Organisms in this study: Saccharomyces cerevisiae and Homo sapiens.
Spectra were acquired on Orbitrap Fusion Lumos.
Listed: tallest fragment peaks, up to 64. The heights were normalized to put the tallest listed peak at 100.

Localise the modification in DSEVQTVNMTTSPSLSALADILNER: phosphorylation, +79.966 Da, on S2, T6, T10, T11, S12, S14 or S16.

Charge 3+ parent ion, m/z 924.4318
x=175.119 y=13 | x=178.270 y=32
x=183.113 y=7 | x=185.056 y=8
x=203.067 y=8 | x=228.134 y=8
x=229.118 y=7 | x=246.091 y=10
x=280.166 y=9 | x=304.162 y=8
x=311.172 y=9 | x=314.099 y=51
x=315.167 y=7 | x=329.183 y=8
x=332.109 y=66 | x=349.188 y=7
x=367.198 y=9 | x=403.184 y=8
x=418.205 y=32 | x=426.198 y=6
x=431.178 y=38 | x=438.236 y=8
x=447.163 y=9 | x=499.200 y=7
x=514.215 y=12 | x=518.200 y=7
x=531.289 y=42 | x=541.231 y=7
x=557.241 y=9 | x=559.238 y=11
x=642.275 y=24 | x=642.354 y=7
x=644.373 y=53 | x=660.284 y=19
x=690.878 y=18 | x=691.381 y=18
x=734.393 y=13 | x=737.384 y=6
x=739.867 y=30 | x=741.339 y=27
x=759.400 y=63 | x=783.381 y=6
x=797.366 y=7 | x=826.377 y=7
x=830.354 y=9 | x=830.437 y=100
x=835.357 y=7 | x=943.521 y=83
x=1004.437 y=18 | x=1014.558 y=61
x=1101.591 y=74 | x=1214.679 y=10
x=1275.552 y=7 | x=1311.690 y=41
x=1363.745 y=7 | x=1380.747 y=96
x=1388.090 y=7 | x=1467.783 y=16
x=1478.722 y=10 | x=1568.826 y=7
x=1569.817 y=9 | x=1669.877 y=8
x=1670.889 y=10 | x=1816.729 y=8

S14 is the modified position, so the peptide reads DSEVQTVNMTTSPS(ph)LSALADILNER. Supporting ion data: y13^2+ at 739.867 and y13 at 1478.722. Fit: S14, not S12. Fits S14, not S16: y10 at 1101.591 and y11 at 1214.679. A modification at S14 accounts for y13^2+ at 739.867, y14^2+ at 783.381 and y13 at 1478.722, whereas one at T11 does not.

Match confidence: 99%
Peak assignments: 175.12 y1, 185.06 b2-18, 203.07 b2, 228.13 int VQ, 229.12 int EV, 246.09 int NM, 304.16 y2, 311.17 int VQT-18, 314.10 b3-18, 315.17 int TVN, 329.18 int VQT, 332.11 b3, 403.18 a4, 418.21 y3, 431.18 b4, 531.29 y4, 541.23 b5-18, 559.24 b5, 642.28 b6-18, 642.35 y12-98^2+, 644.37 y5, 660.28 b6, 690.88 y13-98^2+, 691.38 y13-98^2+ isotope, 734.39 y14-98^2+, 739.87 y13^2+, 741.34 b7-18, 759.40 y6, 783.38 y14^2+, 830.44 y7, 943.52 y8, 1004.44 b9, 1014.56 y9, 1101.59 y10, 1214.68 y11, 1275.55 b12-18, 1380.75 y13-98, 1467.78 y14-98, 1478.72 y13, 1568.83 y15-98, 1569.82 y15-98 isotope, 1669.88 y16-98, 1670.89 y16-98 isotope